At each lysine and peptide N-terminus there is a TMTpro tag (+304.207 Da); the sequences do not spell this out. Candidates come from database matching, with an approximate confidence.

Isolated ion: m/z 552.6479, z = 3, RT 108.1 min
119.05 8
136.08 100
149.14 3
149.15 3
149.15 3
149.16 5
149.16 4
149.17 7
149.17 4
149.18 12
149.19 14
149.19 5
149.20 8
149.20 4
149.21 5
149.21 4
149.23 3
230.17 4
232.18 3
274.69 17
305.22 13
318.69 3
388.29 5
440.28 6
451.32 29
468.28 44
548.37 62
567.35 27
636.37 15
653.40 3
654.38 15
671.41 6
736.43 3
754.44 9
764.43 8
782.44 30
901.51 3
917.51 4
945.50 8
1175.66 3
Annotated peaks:
mz,ion
136.08,immonium Y
274.69,y(2)++
305.22,whole tag
440.28,a(1)+
451.32,y(1)+
468.28,b(1)+
548.37,y(2)+
567.35,b(2)+
636.37,b(3)-H2O+
654.38,b(3)+
754.44,a(4)+
764.43,b(4)-H2O+
782.44,b(4)+
917.51,a(5)+
945.50,b(5)+
Assignment: YVSQYYPK, 0.99
Calculated mass: 1654.9216 Da
Explained intensity: 76%
Bond coverage: 7 of 7
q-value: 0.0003
Protein: Heterochromatin protein 1-binding protein 3 (Hp1bp3, Q3TEA8)
Position in protein: 284-291
Residues whose order the peaks leave open: none

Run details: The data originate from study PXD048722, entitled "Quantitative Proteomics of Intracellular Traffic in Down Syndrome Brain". Sample: Mus musculus. The study asks whether chronic fluoxetine treatment in young adulthood changes the synaptic proteome of the cerebral cortex in the Ts65Dn Down syndrome mouse model compared with euploid littermates. Male trisomic and euploid mice received fluoxetine or water from 28 to 88 days of age (4 per group), and synaptic fractions were compared by multiplexed quantitative proteomics. Digested with trypsin. Mass spectrometer used: Orbitrap Fusion.